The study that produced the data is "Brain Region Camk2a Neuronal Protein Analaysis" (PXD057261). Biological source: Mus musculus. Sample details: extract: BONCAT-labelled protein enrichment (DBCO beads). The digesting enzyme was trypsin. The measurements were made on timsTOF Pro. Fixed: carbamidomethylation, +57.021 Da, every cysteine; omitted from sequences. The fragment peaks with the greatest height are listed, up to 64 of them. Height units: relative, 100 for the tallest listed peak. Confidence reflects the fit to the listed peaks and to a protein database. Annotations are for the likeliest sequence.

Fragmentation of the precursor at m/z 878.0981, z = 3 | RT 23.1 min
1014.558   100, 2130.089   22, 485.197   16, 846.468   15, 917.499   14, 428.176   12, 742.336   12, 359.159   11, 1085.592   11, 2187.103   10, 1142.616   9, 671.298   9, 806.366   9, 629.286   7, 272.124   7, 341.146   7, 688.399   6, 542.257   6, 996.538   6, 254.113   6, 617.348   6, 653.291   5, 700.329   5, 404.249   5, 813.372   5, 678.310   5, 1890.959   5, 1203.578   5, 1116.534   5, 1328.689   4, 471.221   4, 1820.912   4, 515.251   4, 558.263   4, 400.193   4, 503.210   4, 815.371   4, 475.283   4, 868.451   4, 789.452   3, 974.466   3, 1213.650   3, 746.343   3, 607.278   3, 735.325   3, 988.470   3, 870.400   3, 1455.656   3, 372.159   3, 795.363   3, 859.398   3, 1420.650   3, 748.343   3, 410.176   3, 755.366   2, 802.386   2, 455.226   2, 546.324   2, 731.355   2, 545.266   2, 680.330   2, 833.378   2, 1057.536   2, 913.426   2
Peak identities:
404.249 y_4+
475.283 y_5+ +A
546.324 y_6+ +A
688.399 y_8+ +AA
789.452 y_9+ +T
846.468 y_10+ +G
917.499 y_11+ +A
1014.558 y_12+ +P
1085.592 y_13+ +A
1142.616 y_14+ +G
1213.650 y_15+ +A
1328.689 y_16+ +D
1890.959 y_22+
2130.089 y_25+ +PAA
2187.103 y_26+ +G
272.124 b_3+ +(ac)-ASA
359.159 b_4+ +S
503.210 b_6+ +SG
671.298 b_8+ +PA
742.336 b_9+ +A
813.372 b_10+ +A
870.400 b_11+ +G
996.538 y_12-H2O+
254.113 b_3-H2O+
341.146 b_4-H2O+
428.176 b_5-H2O+
485.197 b_6-H2O+
653.291 b_8-H2O+
795.363 b_10-H2O+
Ranked matches: {"(ac)-ASASSGPAAAGFSSLDAGAPAGTAAAASGIK": "firm"}
Chemical formula: C111H178N32O42; Precursor mass error: -2.0 ppm; Bonds covered: 20 of 30; Protein match: Isoform 2 of Phosphatidylinositol 4-phosphate 5-kinase type-1 alpha (Pip5k1a, P70182-2); Precursor neutral mass: 2631.272 Da